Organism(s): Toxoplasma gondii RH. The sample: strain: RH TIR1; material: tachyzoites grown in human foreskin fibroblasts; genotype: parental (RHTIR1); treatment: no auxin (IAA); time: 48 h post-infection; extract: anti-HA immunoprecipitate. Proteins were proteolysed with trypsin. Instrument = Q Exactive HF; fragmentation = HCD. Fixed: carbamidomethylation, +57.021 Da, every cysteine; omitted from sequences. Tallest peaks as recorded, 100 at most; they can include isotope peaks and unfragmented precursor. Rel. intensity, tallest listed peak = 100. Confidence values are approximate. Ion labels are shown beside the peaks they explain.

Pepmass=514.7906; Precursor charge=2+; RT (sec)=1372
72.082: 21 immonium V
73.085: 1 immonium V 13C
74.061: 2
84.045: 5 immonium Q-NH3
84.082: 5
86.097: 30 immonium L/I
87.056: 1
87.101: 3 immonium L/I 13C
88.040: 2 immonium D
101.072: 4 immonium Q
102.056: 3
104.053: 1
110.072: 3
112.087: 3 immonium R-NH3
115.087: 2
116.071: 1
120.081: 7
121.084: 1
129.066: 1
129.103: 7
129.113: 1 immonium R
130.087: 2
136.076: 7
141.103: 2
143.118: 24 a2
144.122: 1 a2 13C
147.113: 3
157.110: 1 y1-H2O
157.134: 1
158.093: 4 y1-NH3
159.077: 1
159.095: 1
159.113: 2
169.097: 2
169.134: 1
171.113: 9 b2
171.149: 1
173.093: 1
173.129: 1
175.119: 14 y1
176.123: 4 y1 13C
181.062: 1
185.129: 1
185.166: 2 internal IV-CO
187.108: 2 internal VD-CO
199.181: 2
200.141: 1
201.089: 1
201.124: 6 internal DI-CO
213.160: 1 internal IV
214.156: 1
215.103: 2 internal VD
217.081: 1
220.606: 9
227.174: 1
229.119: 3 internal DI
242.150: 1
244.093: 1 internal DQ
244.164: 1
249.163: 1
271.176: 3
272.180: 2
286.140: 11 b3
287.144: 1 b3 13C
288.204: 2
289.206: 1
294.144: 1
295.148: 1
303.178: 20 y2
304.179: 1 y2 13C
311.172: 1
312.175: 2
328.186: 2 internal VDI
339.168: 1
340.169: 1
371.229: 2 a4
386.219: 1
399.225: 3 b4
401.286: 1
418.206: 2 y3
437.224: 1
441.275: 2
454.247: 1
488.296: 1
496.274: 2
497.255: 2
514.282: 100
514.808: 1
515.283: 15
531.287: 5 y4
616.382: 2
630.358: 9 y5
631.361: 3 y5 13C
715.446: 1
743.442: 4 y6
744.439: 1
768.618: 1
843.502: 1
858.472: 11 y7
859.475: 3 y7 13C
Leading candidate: AVDIVLDQR
Estimated confidence: 99%
Alternative assignments: n/a
Modified residues: none; Elemental formula: C44H77N13O15; Theoretical neutral mass: 1027.5662 Da; Precursor error: +0.4 ppm; Intensity explained: 49%; Backbone bonds with an ion: 7 of 8; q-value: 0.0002; Protein: Rhoptry protein ROP2A (BN1205_030050, B9QMZ2); Measured neutral mass: 1027.567 Da; Order taken from the database: A1-V2